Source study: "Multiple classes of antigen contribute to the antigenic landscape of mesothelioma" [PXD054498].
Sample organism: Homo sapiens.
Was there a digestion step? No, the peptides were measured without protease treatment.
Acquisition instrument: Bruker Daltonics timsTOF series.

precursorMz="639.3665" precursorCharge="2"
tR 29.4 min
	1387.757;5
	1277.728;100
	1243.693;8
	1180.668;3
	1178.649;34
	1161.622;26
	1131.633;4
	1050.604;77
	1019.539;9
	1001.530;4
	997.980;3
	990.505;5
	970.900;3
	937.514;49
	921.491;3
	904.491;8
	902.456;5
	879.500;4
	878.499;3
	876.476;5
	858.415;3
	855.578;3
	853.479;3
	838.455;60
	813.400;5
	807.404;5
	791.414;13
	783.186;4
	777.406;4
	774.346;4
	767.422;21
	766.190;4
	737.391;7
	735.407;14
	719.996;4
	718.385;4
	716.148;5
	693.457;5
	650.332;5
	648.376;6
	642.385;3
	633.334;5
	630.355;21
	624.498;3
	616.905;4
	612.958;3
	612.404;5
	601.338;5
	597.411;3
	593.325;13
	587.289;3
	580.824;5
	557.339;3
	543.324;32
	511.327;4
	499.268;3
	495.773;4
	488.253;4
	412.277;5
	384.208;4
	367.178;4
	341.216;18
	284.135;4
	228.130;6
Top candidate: VQLVAHSPWLK
Confidence: 99%
Elemental formula: C61H96N16O14 | Precursor error: -8.4 ppm | Intensity explained: 70% | Observed mass: 1276.718 Da | Order not shown by the fragments: P8-L10
Ions assigned: 228.130: b2; 284.135: int PW; 341.216: b3; 384.208: y6²⁺; 511.327: b5; 543.324: y4; 580.824: y10-H2O²⁺; 630.355: y5; 648.376: b6; 718.385: b7-NH3; 735.407: b7; 767.422: y6; 838.455: y7; 937.514: y8; 1001.530: b9-NH3; 1050.604: y9; 1131.633: b10; 1161.622: y10-NH3; 1178.649: y10; 1277.728: precursor